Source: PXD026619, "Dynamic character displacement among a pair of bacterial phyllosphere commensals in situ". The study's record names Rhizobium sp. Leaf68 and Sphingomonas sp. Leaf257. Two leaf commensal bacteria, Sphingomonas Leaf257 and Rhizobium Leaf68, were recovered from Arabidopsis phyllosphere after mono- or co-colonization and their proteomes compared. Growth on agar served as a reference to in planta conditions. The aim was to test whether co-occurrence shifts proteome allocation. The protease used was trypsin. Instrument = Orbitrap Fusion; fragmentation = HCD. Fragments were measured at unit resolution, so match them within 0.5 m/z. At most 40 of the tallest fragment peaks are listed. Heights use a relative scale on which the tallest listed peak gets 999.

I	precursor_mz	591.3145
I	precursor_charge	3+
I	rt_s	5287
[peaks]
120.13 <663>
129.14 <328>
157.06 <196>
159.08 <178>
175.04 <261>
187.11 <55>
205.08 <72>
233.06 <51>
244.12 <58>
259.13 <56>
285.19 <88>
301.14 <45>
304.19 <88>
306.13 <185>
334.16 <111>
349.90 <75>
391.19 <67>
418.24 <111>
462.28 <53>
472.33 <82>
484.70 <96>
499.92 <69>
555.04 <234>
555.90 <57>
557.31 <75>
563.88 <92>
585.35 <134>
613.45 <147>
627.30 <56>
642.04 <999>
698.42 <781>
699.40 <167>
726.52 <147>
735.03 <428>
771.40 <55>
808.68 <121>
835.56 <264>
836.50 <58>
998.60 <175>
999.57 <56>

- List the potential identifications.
  GVFWGVQYHPELALR
Probability: 0.99

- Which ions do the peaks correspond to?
  642.04 y11++, 698.42 y6+, 120.13 immonium F, 735.03 y12++, 129.14 a2+, 835.56 y7+, 175.04 y1+, 555.04 y9-H2O++, 157.06 b2+, 159.08 immonium W, 998.60 y8+, 699.40 y6+ 13C, 613.45 y10++, 585.35 p-H2O+++, 808.68 y13++, 418.24 y7++, 563.88 y9++, 304.19 b3+, 472.33 y4+, 349.90 y6++, 499.92 y8++, 836.50 y7+ 13C, 999.57 y8+ 13C, 462.28 a4+, 301.14 y5++

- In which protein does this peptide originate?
  Type 1 glutamine amidotransferase (N4G62_00295, A0ABU5LKK5, Sphingomonas sanguinis), residues 190 to 204.

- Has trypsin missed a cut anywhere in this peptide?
  No missed sites.